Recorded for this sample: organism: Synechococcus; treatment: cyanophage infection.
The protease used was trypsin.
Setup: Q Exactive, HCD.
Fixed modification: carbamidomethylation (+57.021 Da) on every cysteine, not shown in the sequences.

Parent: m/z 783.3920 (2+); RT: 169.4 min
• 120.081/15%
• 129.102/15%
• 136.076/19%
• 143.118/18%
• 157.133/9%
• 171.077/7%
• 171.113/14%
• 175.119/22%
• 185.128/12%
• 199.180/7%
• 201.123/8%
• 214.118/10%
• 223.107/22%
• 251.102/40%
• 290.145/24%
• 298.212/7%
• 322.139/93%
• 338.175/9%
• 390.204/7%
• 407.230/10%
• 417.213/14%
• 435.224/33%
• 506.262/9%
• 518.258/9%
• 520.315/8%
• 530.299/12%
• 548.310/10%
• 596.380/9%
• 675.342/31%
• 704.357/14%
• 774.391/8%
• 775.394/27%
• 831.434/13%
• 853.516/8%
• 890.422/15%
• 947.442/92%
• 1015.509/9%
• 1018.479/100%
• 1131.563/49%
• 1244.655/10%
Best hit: SYALLAGDASVLDDR (confidence 0.99)
Calculated monoisotopic mass: 1564.7733 Da
Share of listed intensity explained: 78%
Bonds covered: 11 of 14
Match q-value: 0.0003
Observed mass: 1564.769 Da
Termini: one end was not made by the enzyme
Residues whose order the peaks leave open: S1-Y2, S10-V11, L12-D13
Assignments: 175.119: y1+; 290.145: y2+; 518.258: y4+; 704.357: y6+; 775.394: y7+; 890.422: y8+; 947.442: y9+; 1018.479: y10+; 1131.563: y11+; 1244.655: y12+; 251.102: b2+; 322.139: b3+; 435.224: b4+; 548.310: b5+; 417.213: b4-H2O+; 530.299: b5-H2O+; 223.107: a2+; 407.230: a4+; 520.315: a5+; 774.391: precursor-H2O++; 157.133: int. AL-CO; 185.128: int. AL; 298.212: int. ALL; 136.076: Imm-Y